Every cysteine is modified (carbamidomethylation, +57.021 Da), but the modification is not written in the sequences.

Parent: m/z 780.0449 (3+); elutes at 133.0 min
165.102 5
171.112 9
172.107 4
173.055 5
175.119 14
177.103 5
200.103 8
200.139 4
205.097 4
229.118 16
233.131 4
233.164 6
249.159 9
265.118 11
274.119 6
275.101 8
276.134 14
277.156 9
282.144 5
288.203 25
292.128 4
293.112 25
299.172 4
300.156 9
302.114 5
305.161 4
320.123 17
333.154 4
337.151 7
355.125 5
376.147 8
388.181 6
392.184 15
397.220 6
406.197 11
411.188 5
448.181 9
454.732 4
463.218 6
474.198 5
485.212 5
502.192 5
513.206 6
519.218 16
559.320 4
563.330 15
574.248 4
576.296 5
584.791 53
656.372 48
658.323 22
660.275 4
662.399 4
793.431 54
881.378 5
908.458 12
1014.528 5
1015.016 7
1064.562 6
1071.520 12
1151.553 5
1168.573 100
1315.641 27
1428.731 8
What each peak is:
mz,ion
175.119,y1 +R
288.203,y2 +I
559.320,y5 +AAE
656.372,y6 +P
793.431,y7 +H
397.220,y7++
908.458,y8 +D
454.732,y8++
1071.520,y9 +Y
1168.573,y10 +P
584.791,y10++
1315.641,y11 +F
658.323,y11++
1428.731,y12 +L
173.055,b2 +DG
320.123,b3 +F
448.181,b4 +Q
519.218,b5 +A
1151.553,y10-NH3
302.114,b3-H2O
502.192,b5-NH3
292.128,a3
171.112,int. AV
172.107,int. QA-CO
177.103,int. GF-CO
200.103,int. QA
205.097,int. GF
229.118,int. VE
249.159,int. YL-CO
265.118,int. EY-CO
275.101,int. EY-H2O
276.134,int. FQ
277.156,int. YL
282.144,int. AVE-H2O
293.112,int. EY
299.172,int. QAV
300.156,int. AVE
333.154,int. GFQ
376.147,int. PYD
392.184,int. VEY
406.197,int. EYL
463.218,int. AVEY
513.206,int. PYDH
Top candidate: DGFQAVEYLFPYDHPAAEIR (99%)
Elemental formula: C109H152N26O32
Backbone bonds with an ion: 14 of 19
Protein: Hydroxypyruvate isomerase (hyi1, Q1LMA8)
Protein positions: 27-46
Species: Cupriavidus metallidurans

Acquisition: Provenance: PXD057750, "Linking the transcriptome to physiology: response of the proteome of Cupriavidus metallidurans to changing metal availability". The sample was sourced from Cupriavidus metallidurans CH34. Conditions of this sample: medium: Tris-buffered mineral salt medium with sodium gluconate. Digestion was done with trypsin. The fragmentation method was HCD, and the measurements were made on Orbitrap Exploris 480.